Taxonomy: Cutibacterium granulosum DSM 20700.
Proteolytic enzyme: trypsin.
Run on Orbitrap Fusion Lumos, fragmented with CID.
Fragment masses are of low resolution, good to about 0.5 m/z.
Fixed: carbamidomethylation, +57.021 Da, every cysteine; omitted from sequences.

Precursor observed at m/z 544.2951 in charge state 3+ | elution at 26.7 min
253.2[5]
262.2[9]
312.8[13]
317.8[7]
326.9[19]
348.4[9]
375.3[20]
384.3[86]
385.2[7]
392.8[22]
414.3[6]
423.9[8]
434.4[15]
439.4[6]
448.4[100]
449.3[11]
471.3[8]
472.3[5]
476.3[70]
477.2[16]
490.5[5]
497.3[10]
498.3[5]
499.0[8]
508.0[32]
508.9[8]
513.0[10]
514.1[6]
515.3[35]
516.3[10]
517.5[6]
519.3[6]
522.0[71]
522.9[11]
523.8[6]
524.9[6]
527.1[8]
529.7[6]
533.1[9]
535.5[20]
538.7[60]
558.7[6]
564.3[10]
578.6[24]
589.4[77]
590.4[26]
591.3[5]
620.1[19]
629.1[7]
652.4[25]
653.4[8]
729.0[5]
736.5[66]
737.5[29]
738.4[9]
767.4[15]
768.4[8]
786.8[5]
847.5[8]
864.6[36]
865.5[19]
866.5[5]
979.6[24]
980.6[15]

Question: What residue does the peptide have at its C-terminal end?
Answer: Arginine (R).

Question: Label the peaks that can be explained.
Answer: 262.2 y2, 326.9 b6^2, 348.4 b9^3, 375.3 y3, 384.3 b7^2, 414.3 b4, 448.4 b8^2, 476.3 y4, 477.2 y4+i, 490.5 y8^2, 497.3 b5-H2O, 513.0 b9-H2O^2, 515.3 b5, 516.3 b5+i, 522.0 b9^2, 538.7 p-H2O^3, 558.7 y9^2, 578.6 b10^2, 589.4 y5, 590.4 y5+i, 620.1 b11-H2O^2, 629.1 b11^2, 652.4 b6, 653.4 b6+i, 736.5 y6, 737.5 y6+i, 767.4 b7, 768.4 b7+i, 847.5 y7-NH3, 864.6 y7, 865.5 y7+i, 979.6 y8, 980.6 y8+i

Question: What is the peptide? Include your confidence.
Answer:
  RVSATHDQFLTISR | 0.99

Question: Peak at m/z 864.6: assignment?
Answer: Identity of m/z 864.6: y7 - the last 7 residues (QFLTISR), charge 1+.

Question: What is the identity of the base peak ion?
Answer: Ion b8^2 is the peak at m/z 448.4: the first 8 residues (RVSATHDQ), charge 2+.